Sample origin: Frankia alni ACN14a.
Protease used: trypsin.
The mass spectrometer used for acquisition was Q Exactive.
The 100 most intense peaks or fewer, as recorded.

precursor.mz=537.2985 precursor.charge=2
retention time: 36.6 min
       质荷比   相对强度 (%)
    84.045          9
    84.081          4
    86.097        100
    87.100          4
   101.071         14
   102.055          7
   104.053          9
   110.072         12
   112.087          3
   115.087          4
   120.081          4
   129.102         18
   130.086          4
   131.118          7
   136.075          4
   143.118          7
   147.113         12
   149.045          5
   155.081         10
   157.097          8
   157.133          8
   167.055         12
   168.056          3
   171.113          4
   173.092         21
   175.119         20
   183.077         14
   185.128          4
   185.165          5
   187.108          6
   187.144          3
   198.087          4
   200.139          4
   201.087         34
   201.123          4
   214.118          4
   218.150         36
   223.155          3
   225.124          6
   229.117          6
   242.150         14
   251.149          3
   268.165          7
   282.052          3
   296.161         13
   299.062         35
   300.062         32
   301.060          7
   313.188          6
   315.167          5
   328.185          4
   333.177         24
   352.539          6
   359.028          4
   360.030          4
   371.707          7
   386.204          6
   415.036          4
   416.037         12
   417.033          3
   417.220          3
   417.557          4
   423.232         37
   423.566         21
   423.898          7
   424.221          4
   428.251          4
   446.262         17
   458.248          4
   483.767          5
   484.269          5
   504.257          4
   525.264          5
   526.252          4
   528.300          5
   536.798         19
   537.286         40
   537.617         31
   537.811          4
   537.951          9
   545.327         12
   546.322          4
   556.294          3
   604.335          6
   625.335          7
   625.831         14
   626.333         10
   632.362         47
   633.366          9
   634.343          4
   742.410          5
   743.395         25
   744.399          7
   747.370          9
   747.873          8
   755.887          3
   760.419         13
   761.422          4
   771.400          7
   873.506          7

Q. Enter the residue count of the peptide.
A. 10 residues in total.

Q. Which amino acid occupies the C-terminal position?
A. Lysine (K).

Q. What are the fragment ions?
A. y1 147.113, y2 218.150, y3 333.177, y4 446.262, y5 545.327, y6 632.362, y7 760.419, y8 873.506, b2 201.087, y1-H2O 129.102, y1-NH3 130.086, y2-H2O 200.139, y2-NH3 201.123, y3-H2O 315.167, y4-H2O 428.251, y7-H2O 742.410, y7-NH3 743.395, y7-H2O(2+) 371.707, b2-H2O 183.077, b3-H2O 296.161, b4-H2O 424.221, a1 102.055, a2 173.092, int AL-CO 157.133, int AL 185.128, int SV 187.108, int ID 229.117, int LQ 242.150, int ALQ 313.188, int VID 328.185, imm(E-H2O) 84.045, imm(K-NH3) 84.081, imm(L/I) 86.097, imm(Q) 101.071, imm(L/I)+i 87.100, y6+i 633.366, y7-NH3+i 744.399, y7+i 761.422

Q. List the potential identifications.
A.
1. EALQSVIDAK	90%

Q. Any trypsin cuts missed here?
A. Zero.